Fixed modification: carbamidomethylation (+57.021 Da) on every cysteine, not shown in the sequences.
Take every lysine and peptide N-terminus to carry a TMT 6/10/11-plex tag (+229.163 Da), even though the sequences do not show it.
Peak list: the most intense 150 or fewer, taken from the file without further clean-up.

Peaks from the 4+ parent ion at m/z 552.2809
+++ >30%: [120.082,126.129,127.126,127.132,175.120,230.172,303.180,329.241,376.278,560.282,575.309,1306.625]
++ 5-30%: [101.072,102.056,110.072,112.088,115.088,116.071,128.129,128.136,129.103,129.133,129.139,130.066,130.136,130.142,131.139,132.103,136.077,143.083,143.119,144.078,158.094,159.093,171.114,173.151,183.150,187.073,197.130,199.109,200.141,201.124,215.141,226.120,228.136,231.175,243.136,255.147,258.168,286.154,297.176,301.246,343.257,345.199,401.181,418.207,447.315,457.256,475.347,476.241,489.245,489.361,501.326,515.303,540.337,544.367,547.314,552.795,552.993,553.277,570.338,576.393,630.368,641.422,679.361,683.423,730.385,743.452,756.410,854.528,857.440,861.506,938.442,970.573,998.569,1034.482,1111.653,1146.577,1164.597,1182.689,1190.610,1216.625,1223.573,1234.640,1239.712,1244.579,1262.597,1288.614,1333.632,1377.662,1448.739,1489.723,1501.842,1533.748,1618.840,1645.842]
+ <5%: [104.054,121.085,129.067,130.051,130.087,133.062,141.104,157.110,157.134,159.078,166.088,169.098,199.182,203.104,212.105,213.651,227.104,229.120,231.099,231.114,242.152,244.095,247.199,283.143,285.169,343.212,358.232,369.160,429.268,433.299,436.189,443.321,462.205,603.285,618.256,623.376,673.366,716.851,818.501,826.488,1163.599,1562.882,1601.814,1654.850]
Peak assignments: 101.072: immonium Q | 112.088: immonium R-NH3 | 126.129: tag reporter | 127.126: tag reporter | 127.132: tag reporter | 128.129: tag reporter | 128.136: tag reporter | 129.133: tag reporter | 129.139: tag reporter | 130.136: tag reporter | 130.142: tag reporter | 131.139: tag reporter | 157.110: y1-H2O | 158.094: y1-NH3 | 175.120: y1 | 228.136: internal-AVG | 230.172: intact tag | 231.175: intact tag+i | 242.152: internal-GLA | 285.169: y2-H2O | 286.154: y2-NH3 | 301.246: a1 | 303.180: y2 | 329.241: b1 | 401.181: y3-NH3 | 418.207: y3 | 489.245: y4 | 540.337: b3 | 560.282: y5 | 603.285: y12-H2O^2 | 623.376: b4-H2O | 673.366: y6 | 716.851: y14-H2O^2 | 730.385: y7 | 756.410: b5 | 1223.573: y12 | 1288.614: b10-H2O | 1306.625: b10 | 1377.662: b11 | 1533.748: b13
Putative peptide: VPNTDNLGLDAVGLAADQR plus a calcium ion in place of two protons (+37.947 Da), site not determined 90%
Taxon: Cupriavidus necator

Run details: The sample was taken from Cupriavidus necator H16. Experimental condition: strain: H16; material: cells. The protein sample was treated with trypsin for digestion. Source instrument: Q Exactive. These are deconvoluted peaks, so an ion of higher charge, the precursor included, can appear at its 1+ m/z.